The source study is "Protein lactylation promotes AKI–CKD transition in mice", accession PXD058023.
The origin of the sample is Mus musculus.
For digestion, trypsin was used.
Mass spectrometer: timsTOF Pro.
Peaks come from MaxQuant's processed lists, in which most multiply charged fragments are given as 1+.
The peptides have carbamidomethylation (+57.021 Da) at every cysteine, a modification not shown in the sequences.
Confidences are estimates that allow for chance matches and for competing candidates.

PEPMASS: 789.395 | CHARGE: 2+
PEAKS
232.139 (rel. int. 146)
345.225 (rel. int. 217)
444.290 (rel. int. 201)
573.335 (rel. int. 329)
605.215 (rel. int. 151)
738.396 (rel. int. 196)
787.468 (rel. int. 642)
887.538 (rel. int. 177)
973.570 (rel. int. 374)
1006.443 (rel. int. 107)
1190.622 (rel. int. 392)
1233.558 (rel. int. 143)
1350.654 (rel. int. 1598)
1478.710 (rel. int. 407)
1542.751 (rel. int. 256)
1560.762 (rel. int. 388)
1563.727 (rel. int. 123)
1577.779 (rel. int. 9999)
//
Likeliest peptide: VQCGCSVK(+86.04)EVLGR
Confidence in the match: 90%
PTMs: hydroxyisobutyrylation on K8
Calculated monoisotopic mass: 1576.7701 Da
Backbone bonds with an ion: 9 of 12
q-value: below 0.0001
From protein: Glycine dehydrogenase (decarboxylating), mitochondrial (Gldc, Q91W43)
Position in protein: 445-457
Measured neutral mass: 1576.775 Da
Order not shown by the fragments: G4-C5, S6-V7, G12-R13
Labelled peaks: 232.139 [y2+] | 345.225 [y3+] | 444.290 [y4+] | 573.335 [y5+] | 787.468 [y6+] | 973.570 [y8+] | 1190.622 [y10+] | 1350.654 [y11+] | 1478.710 [y12+] | 605.215 [b5+] | 1233.558 [b10+] | 1577.779 [prec+]